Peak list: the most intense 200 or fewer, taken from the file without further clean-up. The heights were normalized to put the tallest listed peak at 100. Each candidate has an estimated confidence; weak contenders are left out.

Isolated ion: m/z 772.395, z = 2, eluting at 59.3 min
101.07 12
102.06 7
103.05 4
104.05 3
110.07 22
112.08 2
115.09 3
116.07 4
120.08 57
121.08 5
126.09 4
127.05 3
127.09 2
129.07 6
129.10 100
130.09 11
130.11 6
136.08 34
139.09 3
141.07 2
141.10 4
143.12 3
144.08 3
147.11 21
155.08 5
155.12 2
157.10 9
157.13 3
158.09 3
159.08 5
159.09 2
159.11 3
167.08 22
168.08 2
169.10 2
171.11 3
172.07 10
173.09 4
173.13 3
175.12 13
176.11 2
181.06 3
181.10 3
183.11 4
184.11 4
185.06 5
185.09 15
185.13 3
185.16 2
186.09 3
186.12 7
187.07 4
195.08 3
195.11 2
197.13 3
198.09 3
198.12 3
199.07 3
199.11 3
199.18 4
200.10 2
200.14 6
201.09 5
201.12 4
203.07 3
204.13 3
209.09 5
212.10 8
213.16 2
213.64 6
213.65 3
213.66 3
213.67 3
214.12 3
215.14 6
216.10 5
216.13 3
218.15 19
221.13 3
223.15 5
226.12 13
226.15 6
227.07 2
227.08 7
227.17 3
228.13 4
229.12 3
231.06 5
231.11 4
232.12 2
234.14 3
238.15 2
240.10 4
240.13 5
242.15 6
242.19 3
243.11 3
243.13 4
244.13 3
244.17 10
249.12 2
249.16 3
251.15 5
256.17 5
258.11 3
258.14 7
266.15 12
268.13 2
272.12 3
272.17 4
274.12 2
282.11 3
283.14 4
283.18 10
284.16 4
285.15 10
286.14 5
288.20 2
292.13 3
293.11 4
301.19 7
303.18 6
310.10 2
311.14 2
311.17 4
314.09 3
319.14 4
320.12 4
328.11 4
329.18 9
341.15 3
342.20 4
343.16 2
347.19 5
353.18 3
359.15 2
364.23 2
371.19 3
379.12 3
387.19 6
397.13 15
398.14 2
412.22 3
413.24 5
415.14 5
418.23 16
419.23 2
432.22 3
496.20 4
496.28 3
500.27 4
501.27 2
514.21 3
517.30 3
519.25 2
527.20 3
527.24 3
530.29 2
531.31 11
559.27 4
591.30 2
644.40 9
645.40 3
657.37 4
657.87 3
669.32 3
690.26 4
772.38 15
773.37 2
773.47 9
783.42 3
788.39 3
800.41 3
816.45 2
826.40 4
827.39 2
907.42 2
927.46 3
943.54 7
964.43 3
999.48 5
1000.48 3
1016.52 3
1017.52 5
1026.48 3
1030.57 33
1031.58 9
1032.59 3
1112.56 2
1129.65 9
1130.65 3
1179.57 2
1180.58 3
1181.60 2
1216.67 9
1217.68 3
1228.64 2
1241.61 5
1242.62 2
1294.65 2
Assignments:
102.06: E immonium
126.09: K(ac)-NH3 immonium
129.10: y1-H2O
130.09: y1-NH3
130.11: y1-H2O isotope
143.12: K(ac) immonium
147.11: y1
200.14: y2-H2O
201.12: y2-NH3
203.07: a2
218.15: y2
231.06: b2
266.15: internal PSV-H2O
272.12: internal AEA
284.16: internal PSV
310.10: b3-H2O
328.11: b3
329.18: y3-H2O
347.19: y3
371.19: internal PSVS
387.19: internal SK[+42.0106]E
397.13: b4-H2O
398.14: b4-H2O isotope
413.24: internal K[+42.0106]EI
415.14: b4
418.23: y4
419.23: y4 isotope
496.20: b5-H2O
500.27: internal SK[+42.0106]EI
501.27: internal SK[+42.0106]EI isotope
514.21: b5
531.31: y5
644.40: y6
645.40: y6 isotope
657.37: y12++
657.87: y12++ isotope
943.54: y8
1030.57: y9
1031.58: y9 isotope
1032.59: y9 2nd isotope
1129.65: y10
1130.65: y10 isotope
1180.58: b11-NH3
1216.67: y11
1217.68: y11 isotope
Call: DDPSVSK[+42.0106]EILAEAK (confidence 90%)
Elemental formula: C66H110N16O26
Monoisotopic mass: 1542.7777 Da
Source protein: Immunoglobulin G-binding protein A (spa, P38507)
Taxon: Staphylococcus aureus

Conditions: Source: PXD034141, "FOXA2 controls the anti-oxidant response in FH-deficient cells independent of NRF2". Source species: Mus musculus. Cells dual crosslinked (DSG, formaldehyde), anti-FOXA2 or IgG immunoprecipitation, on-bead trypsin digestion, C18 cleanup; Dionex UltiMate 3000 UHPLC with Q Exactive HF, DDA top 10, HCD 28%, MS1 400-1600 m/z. The sample: strain: Fh1-/- clone 1 cell line; material: cells; genotype: Fh1 knockout; time: 48 hours culture; extract: RIME immunoprecipitation, on-bead tryptic digest. Proteolytic enzyme: trypsin. Peptides were fragmented with HCD and the spectra were recorded on Q Exactive HF.